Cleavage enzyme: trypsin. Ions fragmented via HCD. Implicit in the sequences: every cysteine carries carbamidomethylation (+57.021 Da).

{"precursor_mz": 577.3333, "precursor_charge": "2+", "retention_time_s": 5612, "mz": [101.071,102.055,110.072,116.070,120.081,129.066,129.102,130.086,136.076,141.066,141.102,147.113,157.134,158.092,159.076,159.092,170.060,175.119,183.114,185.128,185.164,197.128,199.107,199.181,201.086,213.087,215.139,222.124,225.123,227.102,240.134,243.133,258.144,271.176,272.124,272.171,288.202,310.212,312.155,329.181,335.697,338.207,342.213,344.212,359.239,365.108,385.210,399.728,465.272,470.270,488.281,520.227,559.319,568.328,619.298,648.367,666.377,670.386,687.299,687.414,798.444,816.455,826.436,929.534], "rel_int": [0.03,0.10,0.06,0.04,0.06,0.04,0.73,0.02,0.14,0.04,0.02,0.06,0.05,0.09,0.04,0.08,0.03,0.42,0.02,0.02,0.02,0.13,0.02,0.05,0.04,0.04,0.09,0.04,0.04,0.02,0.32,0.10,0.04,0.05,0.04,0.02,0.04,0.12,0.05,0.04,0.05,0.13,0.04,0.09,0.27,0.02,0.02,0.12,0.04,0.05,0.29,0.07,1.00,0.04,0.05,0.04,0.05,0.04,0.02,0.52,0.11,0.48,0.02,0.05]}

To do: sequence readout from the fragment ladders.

Precursor neutral mass is 1152.652 Da (m/z 577.3333, charge state 2+).

Start at 19.018 (water plus a proton) and follow the y series from the C-terminus:
y1 175.119: +156.101 = R
y2 288.202: +113.083 = L/I
y3 359.239: +71.037 = A
y4 488.281: +129.042 = E
y5 559.319: +71.038 = A
y6 687.414: +128.095 = K
y7 816.455: +129.041 = E
y8 929.534: +113.079 = L/I
From: last y ion; to: whole peptide (MH+); difference: 224.13 = residues not identified by this step

Reading from the N-terminal end, the b series starts at a proton (1.007):
b? 225.123: +224.116 = residues not identified by this step
b? 338.207: +113.084 = L/I
b? 666.377: +328.170 = residues not identified by this step

These singly charged ions give only part of the sequence: (224.116 Da)LEKAEALR. I and L are not distinguished.

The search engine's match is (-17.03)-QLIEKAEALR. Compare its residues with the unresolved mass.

224.116 = (-17.03)-QL (calculated 224.116)
Peptide mass: 1152.650 Da (calculated).

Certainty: 0.99
Matched peaks: Imm-Q at 101.071, Imm-E at 102.055, int. AL-28 at 157.134, y(1)-17 at 158.092, y(1) at 175.119, int. AL at 185.128, a(2) at 197.128, int. AE at 201.086, int. IE-28 at 215.139, b(2) at 225.123, int. EK-18 at 240.134, int. IE at 243.133, int. EK at 258.144, y(2)-17 at 271.176, int. AEA at 272.124, y(2) at 288.202, a(3) at 310.212, int. EKA at 329.181, y(6)-17^2 at 335.697, b(3) at 338.207, y(3)-17 at 342.213, y(6)^2 at 344.212, y(3) at 359.239, int. AEAL at 385.210, y(7)-18^2 at 399.728, y(8)^2 at 465.272, y(4)-18 at 470.270, y(4) at 488.281, y(5) at 559.319, p-18^2 at 568.328, b(6)-18 at 648.367, b(6) at 666.377, y(6)-17 at 670.386, y(6) at 687.414, y(7)-18 at 798.444, y(7) at 816.455, y(8) at 929.534